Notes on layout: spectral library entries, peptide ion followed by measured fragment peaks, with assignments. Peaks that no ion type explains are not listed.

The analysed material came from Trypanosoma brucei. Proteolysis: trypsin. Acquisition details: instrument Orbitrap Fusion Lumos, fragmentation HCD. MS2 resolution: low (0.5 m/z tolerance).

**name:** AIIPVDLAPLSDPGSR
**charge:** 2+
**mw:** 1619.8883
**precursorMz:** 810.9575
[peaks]
416.28, 100 (y4)
828.51, 79 (y8)
1323.77, 46 (y13)
185.16, 27 (b2)
899.55, 25 (y9)
1324.77, 24 (y13 iso1)
829.50, 22 (y8 iso1)
1127.62, 21 (y11)
157.08, 18 (y1-H2O or a2)
417.26, 14 (y4 iso1)
1012.65, 13 (y10)
1128.63, 9 (y11 iso1)
900.58, 8 (y9 iso1)
1226.74, 7 (y12)
1013.62, 7 (y10 iso1)
399.21, 6 (y4-NH3)
298.25, 5 (b3)
609.36, 5 (b6)
662.52, 5 (y13(2+))
175.14, 4 (y1)
618.32, 3 (y6)
731.39, 3 (y7)
244.12, 3 (y2-H2O)
395.26, 3 (b4)
1227.76, 3 (y12 iso1)
514.21, 2 (y5-NH3)
//
P(correct): 0.99

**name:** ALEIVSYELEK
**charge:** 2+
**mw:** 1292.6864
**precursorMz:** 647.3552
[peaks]
157.14, 100 (a2)
185.16, 78 (b2)
768.45, 44 (y6)
314.20, 42 (b3)
867.52, 36 (y7)
389.28, 27 (y3)
980.60, 18 (y8)
868.50, 16 (y7 iso1)
1109.65, 16 (y9)
129.13, 15 (y1-H2O)
276.17, 15 (y2)
518.33, 15 (y4)
769.44, 15 (y6 iso1)
147.16, 14 (y1)
681.39, 14 (y5)
136.14, 13 (imm. Y)
258.15, 12 (y2-H2O)
1110.67, 9 (y9 iso1)
427.28, 9 (b4)
500.31, 9 (y4-H2O)
981.61, 8 (y8 iso1)
286.18, 8 (a3)
//
P(correct): 0.99

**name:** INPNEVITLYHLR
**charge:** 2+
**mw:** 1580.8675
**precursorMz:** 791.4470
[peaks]
915.60, 100 (y7)
802.53, 84 (y6)
1014.68, 50 (y8)
1354.81, 47 (y11)
916.61, 41 (y7 iso1)
1143.67, 40 (y9)
588.41, 35 (y4)
1355.81, 34 (y11 iso1)
175.18, 34 (y1)
803.51, 30 (y6 iso1)
1257.71, 27 (y10)
228.21, 25 (b2)
704.46, 24 (b12(2+))
701.44, 24 (y5)
1015.67, 23 (y8 iso1)
425.29, 21 (y3)
1144.66, 21 (y9 iso1)
136.11, 18 (imm. Y)
1258.70, 17 (y10 iso1)
589.44, 16 (y4 iso1)
288.21, 14 (y2)
211.17, 13 (b2-NH3)
702.37, 12 (y5 iso1)
200.15, 11 (a2)
//
P(correct): 0.99

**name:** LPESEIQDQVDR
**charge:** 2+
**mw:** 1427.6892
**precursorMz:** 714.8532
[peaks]
1089.60, 100 (y9)
658.61, 73 (y11(2+))
1218.64, 72 (y10)
175.15, 65 (y1)
760.44, 60 (y6)
873.55, 50 (y7)
1090.65, 46 (y9 iso1)
517.34, 43 (y4)
1219.71, 42 (y10 iso1)
632.37, 27 (y5)
1002.56, 25 (y8)
211.14, 24 (b2)
183.14, 21 (a2)
556.31, 21 (b5)
874.60, 19 (y7 iso1)
761.41, 18 (y6 iso1)
1315.72, 18 (y11)
340.20, 15 (b3)
705.80, 15 (prec-H2O(2+))
1200.60, 14 (y10-H2O)
427.38, 14 (b4)
528.37, 14 (a5)
615.31, 14 (y5-NH3)
1316.68, 13 (y11 iso1)
743.45, 13 (y6-NH3)
633.22, 13 (y5 iso1)
1003.56, 12 (y8 iso1)
399.21, 12 (a4)
538.26, 10 (b5-H2O)
518.28, 10 (y4 iso1)
//
P(correct): 0.99

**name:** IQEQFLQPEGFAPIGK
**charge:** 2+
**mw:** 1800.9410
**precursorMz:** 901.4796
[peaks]
414.36, 100 (y4)
915.54, 85 (y9)
242.16, 52 (b2)
916.52, 49 (y9 iso1)
485.34, 30 (y5)
415.34, 29 (y4 iso1)
204.18, 28 (y2)
1026.58, 24 (y10-NH3)
371.26, 20 (b3)
499.35, 20 (b4)
689.43, 17 (y7)
629.40, 17 (b5-NH3)
225.14, 16 (b2-NH3)
147.10, 14 (y1)
646.39, 13 (b5)
1027.63, 12 (y10-NH3 iso1)
1156.73, 12 (y11)
482.25, 12 (b4-NH3)
//
P(correct): 0.99

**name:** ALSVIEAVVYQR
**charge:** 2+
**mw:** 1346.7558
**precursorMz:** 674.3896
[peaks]
864.57, 100 (y7)
977.63, 91 (y8)
735.56, 59 (y6)
254.26, 58 (b3-H2O)
978.62, 51 (y8 iso1)
157.32, 45 (a2)
1163.74, 40 (y10)
185.30, 40 (b2)
865.54, 40 (y7 iso1)
353.30, 35 (b4-H2O)
565.41, 33 (y4)
664.47, 32 (y5)
272.26, 30 (b3)
1164.71, 26 (y10 iso1)
466.37, 26 (y3 or b5-H2O)
736.50, 20 (y6 iso1)
175.26, 20 (y1)
1076.70, 18 (y9)
371.28, 14 (b4)
449.32, 10 (y3-NH3)
1077.67, 10 (y9 iso1)
566.37, 9 (y4 iso1)
286.28, 8 (y2-NH3)
343.33, 8 (a4)
303.31, 7 (y2)
846.55, 7 (y7-H2O)
484.36, 5 (b5)
548.36, 4 (y4-NH3)
456.37, 4 (a5)
//
P(correct): 0.99